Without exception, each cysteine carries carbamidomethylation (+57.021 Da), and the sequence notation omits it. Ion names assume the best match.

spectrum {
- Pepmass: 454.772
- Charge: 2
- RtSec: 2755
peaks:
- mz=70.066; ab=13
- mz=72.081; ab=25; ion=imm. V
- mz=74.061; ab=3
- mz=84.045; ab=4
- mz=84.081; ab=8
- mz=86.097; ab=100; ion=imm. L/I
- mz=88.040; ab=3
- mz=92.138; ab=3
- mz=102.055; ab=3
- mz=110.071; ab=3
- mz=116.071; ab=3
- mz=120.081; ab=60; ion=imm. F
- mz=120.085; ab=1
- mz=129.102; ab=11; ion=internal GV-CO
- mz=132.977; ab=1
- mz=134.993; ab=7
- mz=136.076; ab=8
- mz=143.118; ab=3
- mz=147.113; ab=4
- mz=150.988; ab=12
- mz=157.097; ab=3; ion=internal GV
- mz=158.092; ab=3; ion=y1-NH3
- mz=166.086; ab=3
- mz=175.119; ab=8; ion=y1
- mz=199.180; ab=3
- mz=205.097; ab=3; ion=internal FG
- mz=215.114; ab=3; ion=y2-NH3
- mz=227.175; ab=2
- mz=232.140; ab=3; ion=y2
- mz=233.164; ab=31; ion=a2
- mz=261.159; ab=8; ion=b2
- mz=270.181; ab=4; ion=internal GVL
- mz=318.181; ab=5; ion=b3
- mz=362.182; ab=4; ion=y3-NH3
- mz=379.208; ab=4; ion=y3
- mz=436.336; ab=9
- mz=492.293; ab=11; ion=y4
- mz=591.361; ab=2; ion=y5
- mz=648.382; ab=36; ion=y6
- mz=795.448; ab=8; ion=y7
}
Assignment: LFGVLFGR (prob. 0.99)
Monoisotopic mass: 907.5280 Da; Intensity explained: 78%; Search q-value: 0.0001

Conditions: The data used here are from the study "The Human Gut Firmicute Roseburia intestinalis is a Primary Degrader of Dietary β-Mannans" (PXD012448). The sample derives from Roseburia intestinalis L1-82. The sample: strain: L1-82; genome: PRJNA30005; medium: YCFA with 0.5% glucose; time: mid-exponential phase. The protease here was trypsin. Fragment spectra were generated by HCD and measured on Q Exactive.